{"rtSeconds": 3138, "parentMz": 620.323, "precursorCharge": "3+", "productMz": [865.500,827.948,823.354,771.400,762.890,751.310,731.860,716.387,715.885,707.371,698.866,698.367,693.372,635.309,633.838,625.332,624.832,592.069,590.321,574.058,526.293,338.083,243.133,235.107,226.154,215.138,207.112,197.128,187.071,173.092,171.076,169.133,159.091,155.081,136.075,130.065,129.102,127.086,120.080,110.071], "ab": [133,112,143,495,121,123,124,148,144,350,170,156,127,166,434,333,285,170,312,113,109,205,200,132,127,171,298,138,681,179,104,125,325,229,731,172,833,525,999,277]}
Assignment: PKGNRIAQWQSFQLEG
Est. probability: 0.99
Modified residues: none | Bonds covered: 8 of 15 | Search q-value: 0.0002 | Taxon: Homo sapiens | Measured neutral mass: 1857.947 Da | Residues whose order the peaks leave open: P1-K2, G3-Q8, E15-G16
What each peak is:
* 120.080 = immonium F
* 187.071 = y2-H2O
* 771.400 = b13++
* 633.838 = b11++
* 707.371 = b12++
* 625.332 = b11-H2O++ iso1
* 159.091 = immonium W
* 590.321 = b10++
* 207.112 = int. SF-CO
* 624.832 = b11-H2O++
* 243.133 = int. LE
* 215.138 = int. LE-CO
* 698.866 = b12-H2O++ iso1
* 698.367 = b12-H2O++
* 865.500 = b8
* 235.107 = int. SF
* 226.154 = b2
* 762.890 = b13-NH3++
* 827.948 = b14++
* 526.293 = b9++

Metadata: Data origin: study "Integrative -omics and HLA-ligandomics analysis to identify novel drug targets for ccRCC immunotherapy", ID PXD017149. The specimen is from Homo sapiens. Enzyme: none (no digestion step). The instrument was LTQ Orbitrap, and the fragmentation method was HCD.